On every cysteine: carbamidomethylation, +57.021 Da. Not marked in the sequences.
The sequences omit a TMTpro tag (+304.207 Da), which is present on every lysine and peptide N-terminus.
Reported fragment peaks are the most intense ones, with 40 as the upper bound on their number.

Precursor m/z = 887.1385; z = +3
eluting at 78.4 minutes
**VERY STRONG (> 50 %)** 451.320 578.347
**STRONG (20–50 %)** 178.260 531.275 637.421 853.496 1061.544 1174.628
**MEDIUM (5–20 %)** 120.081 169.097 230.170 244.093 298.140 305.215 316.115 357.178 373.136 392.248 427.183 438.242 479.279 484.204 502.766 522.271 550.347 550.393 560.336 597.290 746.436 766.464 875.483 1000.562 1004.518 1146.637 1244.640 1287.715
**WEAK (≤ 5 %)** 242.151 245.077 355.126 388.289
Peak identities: 451.320 y1 | 550.393 y2 | 637.421 y3 | 766.464 y4 | 853.496 y5 | 1000.562 y6 | 1244.640 y8 | 392.248 b1 | 479.279 b2 | 578.347 b3 | 746.436 b5 | 875.483 b6 | 1004.518 b7 | 1061.544 b8 | 1174.628 b9 | 1287.715 b10 | 560.336 b3-18 | 550.347 a3 | 1146.637 a9 | 169.097 int(PA) | 242.151 int(IQ) | 244.093 int(QD) | 245.077 int(DE) | 298.140 int(PAE) | 316.115 int(EEG) | 355.126 int(QDE-18) | 357.178 int(IQD) | 373.136 int(QDE) | 427.183 int(PAEE) | 484.204 int(PAEEG) | 597.290 int(PAEEGL) | 120.081 imm(F) | 305.215 whole tag
Ranking:
1. SSVPAEEGLIQDEFSESVK (99%)
Modifications: only the fixed ones
Calculated monoisotopic mass: 2658.3885 Da
Share of listed intensity explained: 86%
Bonds covered: 16 of 18
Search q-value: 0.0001
Stretches of unproven order: P4-A5, D12-E13

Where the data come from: In terms of species, the sample is from Mus musculus. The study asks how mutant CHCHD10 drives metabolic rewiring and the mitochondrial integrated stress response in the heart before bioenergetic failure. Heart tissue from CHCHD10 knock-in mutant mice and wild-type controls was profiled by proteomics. Experimental condition: material: heart. The digesting enzyme was trypsin. Mass spectrometer: Orbitrap Fusion Lumos. Fragmentation method: HCD.